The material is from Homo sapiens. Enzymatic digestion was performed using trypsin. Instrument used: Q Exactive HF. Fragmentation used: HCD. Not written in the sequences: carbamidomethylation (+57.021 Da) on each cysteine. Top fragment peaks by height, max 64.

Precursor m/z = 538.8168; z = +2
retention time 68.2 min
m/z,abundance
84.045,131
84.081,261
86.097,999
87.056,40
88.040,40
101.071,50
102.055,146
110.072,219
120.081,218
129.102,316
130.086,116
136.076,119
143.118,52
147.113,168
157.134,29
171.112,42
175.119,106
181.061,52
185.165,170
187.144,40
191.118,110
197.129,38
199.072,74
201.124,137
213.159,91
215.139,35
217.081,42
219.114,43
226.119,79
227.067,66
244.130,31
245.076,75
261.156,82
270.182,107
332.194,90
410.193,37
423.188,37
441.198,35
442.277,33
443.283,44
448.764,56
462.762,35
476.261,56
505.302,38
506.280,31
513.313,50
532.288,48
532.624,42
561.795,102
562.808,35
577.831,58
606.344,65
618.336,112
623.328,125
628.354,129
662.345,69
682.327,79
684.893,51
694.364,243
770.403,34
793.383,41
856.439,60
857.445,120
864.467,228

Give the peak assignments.
y1 +K (147.113) | y2 +N (261.156) | y8 (864.467) | b2 +VL (213.159) | b3 +G (270.182) | b5 +SR (513.313) | y1-H2O (129.102) | y1-NH3 (130.086) | y2-NH3 (244.130) | a2 (185.165) | K-NH3 immonium (84.081) | L/I immonium (86.097) | N immonium (87.056) | F immonium (120.081)

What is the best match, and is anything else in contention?
VLGSRVFGNK, 0.95

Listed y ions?
y1, y2 and y8.